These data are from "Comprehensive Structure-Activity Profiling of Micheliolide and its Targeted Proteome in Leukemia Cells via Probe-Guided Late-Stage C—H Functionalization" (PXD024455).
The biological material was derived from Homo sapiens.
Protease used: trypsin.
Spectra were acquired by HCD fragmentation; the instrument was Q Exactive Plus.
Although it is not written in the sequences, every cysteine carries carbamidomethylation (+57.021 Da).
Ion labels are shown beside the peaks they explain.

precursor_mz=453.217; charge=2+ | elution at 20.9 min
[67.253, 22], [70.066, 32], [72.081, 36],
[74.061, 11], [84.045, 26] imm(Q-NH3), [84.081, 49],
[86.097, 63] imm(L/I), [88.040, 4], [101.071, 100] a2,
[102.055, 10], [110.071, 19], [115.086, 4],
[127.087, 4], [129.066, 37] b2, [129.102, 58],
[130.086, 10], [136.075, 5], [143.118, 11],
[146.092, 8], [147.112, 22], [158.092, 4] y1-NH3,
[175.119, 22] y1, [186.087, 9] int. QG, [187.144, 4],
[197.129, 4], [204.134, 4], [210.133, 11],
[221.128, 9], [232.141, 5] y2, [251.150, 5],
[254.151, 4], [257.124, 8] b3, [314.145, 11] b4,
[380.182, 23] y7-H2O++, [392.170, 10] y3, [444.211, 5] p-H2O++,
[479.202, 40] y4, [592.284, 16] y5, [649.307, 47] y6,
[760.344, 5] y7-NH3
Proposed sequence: GAQGISCGR, confident
Mods: only the fixed ones; Elemental formula: C34H60N14O13S; Calculated mass: 904.4185 Da; Explained intensity: 55%; Protein: Enhancer of mRNA-decapping protein 3 (EDC3, Q96F86); Protein positions: 347-355; Species: Homo sapiens; Measured neutral mass: 904.419 Da; Stretches of unproven order: G1-A2